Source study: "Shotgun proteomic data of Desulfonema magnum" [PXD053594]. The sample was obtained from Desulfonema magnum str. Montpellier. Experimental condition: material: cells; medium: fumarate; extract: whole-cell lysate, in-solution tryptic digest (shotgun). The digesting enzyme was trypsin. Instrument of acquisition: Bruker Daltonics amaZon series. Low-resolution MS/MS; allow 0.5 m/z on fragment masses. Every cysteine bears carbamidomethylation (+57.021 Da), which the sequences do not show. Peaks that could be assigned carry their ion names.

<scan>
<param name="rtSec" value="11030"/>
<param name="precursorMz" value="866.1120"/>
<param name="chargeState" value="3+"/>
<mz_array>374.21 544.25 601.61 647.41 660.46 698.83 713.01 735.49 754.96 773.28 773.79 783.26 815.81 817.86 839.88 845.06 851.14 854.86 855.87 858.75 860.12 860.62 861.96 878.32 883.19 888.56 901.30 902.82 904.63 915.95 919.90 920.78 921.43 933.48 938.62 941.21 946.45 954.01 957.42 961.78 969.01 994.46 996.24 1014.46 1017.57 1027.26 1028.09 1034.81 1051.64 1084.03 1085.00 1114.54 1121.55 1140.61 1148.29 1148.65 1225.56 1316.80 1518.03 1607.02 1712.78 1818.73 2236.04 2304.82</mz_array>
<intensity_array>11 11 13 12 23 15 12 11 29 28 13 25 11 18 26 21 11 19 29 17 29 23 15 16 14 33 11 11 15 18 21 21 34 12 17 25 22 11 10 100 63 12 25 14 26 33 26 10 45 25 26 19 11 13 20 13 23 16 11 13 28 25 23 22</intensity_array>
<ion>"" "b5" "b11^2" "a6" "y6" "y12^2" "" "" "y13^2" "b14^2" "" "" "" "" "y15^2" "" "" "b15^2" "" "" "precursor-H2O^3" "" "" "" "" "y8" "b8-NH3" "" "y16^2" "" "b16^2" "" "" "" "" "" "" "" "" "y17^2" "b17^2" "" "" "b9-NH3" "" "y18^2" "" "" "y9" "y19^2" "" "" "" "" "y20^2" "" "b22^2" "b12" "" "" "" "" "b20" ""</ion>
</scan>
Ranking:
1. GPFEIMNEIGIDKTYEVVEAITK (confident, 99%)
Modified residues: none
Elemental formula: C117H186N26O38S
Monoisotopic mass: 2595.3142 Da
Precursor mass error: -0.0 ppm
Matched intensity: 48%
Bonds covered: 15 of 22
Species: Desulfonema magnum
Cleavage: one end was not made by the enzyme